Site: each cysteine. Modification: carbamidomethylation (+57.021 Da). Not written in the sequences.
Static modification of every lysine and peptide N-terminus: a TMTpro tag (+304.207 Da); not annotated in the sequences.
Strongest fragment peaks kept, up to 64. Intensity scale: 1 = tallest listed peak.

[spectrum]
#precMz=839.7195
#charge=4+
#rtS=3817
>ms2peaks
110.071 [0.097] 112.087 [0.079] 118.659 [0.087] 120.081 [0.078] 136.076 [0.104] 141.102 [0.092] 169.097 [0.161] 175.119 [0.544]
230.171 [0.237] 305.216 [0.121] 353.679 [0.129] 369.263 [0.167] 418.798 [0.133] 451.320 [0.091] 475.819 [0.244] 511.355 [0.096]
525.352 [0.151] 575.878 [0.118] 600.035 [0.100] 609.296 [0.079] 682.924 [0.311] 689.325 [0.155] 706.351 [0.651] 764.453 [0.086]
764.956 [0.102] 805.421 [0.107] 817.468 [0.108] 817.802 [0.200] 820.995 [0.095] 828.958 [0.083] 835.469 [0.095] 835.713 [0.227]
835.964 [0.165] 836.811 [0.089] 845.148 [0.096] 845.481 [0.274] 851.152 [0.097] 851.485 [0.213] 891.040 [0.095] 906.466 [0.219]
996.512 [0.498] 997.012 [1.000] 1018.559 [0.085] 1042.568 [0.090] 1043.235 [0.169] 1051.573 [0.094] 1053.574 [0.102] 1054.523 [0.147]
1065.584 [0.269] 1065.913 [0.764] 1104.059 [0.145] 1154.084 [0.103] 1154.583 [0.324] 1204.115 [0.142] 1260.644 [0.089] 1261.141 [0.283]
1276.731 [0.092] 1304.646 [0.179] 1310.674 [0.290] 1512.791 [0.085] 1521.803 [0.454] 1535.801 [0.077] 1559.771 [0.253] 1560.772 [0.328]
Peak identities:
ion	m/z
y1	175.119
y5	609.296
y6	706.351
y6^2	353.679
y7	805.421
y8	906.466
y12	1304.646
y15	1559.771
y18^2	996.512
y21^2	1154.084
y23^2	1260.644
b1^2	369.263
b2^2	418.798
b3^2	475.819
b4^2	525.352
b5^2	575.878
b7^2	682.924
b8^2	764.453
b9^2	820.995
b17^3	817.468
b18^3	851.152
y6-17	689.325
p-17^4	835.469
imm R-17	112.087
imm F	120.081
imm Y	136.076
cleaved tag	305.216
b8^2 iso1	764.956
b17^3 iso1	817.802
p-17^4 iso1	835.713
p-17^4 iso2	835.964
b18^3 iso1	851.485
y18^2 iso1	997.012
y15 iso1	1560.772
Peptide candidates:
1) KVNVTVDYIRPASPATETVPAFSER (prob. 0.99)
Molecular formula: C138[13C]14H245N35[15N]4O45
Calculated monoisotopic mass: 3354.8433 Da
Matched intensity: 58%
Bond coverage: 15 of 24
Residues the ladder does not order: V6-D7, P11-S13, P14-E17, A21-E24

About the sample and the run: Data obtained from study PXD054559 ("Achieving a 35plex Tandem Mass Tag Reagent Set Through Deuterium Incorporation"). Sample: Homo sapiens. Sample conditions: material: cells. Digestion enzyme: trypsin. Fragmentation was done with HCD.